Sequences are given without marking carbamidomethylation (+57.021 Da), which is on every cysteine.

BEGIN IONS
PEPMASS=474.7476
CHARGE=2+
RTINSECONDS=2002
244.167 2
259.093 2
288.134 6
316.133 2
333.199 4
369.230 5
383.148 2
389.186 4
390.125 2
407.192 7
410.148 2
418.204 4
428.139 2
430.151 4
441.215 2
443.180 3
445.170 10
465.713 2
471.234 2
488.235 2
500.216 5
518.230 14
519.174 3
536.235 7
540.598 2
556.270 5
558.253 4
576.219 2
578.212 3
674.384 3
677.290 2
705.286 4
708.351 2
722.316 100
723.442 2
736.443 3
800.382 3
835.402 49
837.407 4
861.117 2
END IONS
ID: IIWEEMK
Est. probability: 0.98
Next best: -
Elemental formula: C44H69N9O12S
Calculated mass: 947.4786 Da
Error: +2.1 ppm
Share of listed intensity explained: 71%
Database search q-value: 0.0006
Precursor neutral mass: 947.481 Da
Annotation:
* 722.316 = y5
* 835.402 = y6
* 518.230 = y4-H2O
* 445.170 = int(WEE)
* 536.235 = y4
* 407.192 = y3
* 418.204 = y6^2
* 558.253 = int(IWEE)
* 705.286 = y5-NH3
* 389.186 = y3-H2O
* 259.093 = int(EE)

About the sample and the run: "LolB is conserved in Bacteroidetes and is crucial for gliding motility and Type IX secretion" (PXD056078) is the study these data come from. Origin (species): Flavobacterium johnsoniae. Digestion protease: trypsin. Acquisition was done on timsTOF Pro.